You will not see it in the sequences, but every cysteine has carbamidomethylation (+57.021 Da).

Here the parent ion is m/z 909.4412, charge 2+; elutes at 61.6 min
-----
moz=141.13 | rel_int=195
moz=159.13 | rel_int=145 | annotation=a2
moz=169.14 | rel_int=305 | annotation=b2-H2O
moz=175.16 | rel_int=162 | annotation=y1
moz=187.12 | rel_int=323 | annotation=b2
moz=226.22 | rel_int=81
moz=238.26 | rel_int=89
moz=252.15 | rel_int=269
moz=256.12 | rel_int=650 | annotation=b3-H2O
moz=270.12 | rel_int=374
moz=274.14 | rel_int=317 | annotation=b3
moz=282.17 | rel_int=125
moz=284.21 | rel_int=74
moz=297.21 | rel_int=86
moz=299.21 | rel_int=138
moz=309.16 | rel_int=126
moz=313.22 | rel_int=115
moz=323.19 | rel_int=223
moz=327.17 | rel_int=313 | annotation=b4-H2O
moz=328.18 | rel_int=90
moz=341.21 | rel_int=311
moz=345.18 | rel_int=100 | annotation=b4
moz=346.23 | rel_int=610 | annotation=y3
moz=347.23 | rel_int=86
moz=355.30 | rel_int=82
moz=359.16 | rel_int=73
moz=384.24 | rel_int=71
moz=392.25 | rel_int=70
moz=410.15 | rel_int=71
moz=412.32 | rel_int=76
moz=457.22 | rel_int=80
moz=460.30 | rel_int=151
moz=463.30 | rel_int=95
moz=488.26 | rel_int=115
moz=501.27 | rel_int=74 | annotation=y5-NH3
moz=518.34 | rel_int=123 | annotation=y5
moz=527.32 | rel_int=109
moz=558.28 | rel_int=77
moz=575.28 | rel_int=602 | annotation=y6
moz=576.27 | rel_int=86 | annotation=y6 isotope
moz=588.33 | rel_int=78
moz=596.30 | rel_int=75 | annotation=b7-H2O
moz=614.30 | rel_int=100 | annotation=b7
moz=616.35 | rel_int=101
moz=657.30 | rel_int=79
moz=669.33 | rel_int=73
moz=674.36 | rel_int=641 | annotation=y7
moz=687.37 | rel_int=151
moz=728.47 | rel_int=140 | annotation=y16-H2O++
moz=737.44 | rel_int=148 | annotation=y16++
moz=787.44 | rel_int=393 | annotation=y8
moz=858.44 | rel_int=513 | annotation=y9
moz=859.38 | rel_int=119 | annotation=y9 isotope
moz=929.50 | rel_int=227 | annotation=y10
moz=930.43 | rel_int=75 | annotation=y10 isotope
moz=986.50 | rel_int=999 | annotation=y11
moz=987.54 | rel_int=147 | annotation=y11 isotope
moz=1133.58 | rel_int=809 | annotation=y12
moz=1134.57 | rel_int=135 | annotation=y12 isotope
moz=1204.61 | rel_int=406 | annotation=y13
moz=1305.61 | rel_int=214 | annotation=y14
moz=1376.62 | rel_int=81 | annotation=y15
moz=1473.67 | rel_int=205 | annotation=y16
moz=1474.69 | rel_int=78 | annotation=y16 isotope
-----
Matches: {"GESAPATAFGAAIVGGDNGR": "confident, 99%"}
PTMs: none
Elemental formula: C76H120N24O28
Theoretical neutral mass: 1816.8704 Da
Precursor mass error: -1.4 ppm
Intensity explained: 70%
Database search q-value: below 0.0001
Order not fixed by the main ion series: G1-E2, G16-D17, N18-G19

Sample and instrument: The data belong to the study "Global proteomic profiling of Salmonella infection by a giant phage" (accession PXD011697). The biological material was derived from Salmonella phage SPN3US. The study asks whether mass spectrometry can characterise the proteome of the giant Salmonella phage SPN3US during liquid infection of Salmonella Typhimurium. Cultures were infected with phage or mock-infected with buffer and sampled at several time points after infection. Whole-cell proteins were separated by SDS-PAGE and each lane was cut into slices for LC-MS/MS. Sample details: material: cells; medium: M9CA medium with glucose. The peptides result from digestion with trypsin. Data acquired on Orbitrap Fusion Lumos. Fragments were measured at unit resolution, so match them within 0.5 m/z.